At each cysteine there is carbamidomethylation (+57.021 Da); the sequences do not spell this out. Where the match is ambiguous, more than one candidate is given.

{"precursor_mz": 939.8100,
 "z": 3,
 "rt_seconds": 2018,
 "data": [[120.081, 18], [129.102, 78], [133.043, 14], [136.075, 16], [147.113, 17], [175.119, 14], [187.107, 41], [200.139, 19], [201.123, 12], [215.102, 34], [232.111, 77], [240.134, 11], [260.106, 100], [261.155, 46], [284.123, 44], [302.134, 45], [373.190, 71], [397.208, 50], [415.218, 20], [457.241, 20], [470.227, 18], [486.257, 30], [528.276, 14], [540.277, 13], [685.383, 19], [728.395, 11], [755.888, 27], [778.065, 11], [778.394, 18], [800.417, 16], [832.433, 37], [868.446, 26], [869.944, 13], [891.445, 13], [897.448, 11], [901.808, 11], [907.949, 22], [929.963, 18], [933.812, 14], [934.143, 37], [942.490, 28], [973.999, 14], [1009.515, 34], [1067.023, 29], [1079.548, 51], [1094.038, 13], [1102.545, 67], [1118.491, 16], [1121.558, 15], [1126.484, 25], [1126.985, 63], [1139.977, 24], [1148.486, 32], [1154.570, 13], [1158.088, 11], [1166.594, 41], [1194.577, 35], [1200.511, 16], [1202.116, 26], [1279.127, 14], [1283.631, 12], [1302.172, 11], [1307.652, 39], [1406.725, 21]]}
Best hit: DVSLAKADAAPDEKVLDSGFREIENK, probability 0.99
Chemical formula: C121H197N33O44
Explained intensity: 65%
Observed mass: 2816.408 Da
Order not shown by the fragments: D1-V2, P11-D12, E13-K14, S18-E22, I23-E24
What each peak is: 120.081: F immonium, 129.102: y1-H2O, 147.113: y1, 187.107: a2, 200.139: internal AK, 201.123: internal SL, 215.102: b2, 240.134: internal AAP, 261.155: y2, 284.123: b3-H2O, 302.134: b3, 397.208: b4-H2O, 415.218: b4, 470.227: internal PDEK, 486.257: b5, 528.276: internal REIE, 540.277: y9^2, 685.383: b7, 755.888: b15^2, 800.417: b8, 832.433: y14^2, 868.446: y24^3, 869.944: b17^2, 929.963: y16-NH3^2, 933.812: p-H2O^3, 934.143: p-NH3^3, 942.490: b10, 973.999: y17^2, 1009.515: y18^2, 1067.023: y19^2, 1079.548: y9, 1094.038: y20-NH3^2, 1102.545: y20^2, 1154.570: b12, 1158.088: b22^2, 1166.594: y21^2, 1194.577: y10, 1202.116: y22^2, 1279.127: b24^2, 1302.172: y24^2, 1307.652: y11, 1406.725: y12

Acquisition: The analysed material came from Homo sapiens. The sample: material: urine; clinical group: healthy; extract: protein fraction (ultrafiltration retentate, digested); fraction: fraction 6; method: LC-MS/MS, Q Exactive. Fragmentation technique: HCD.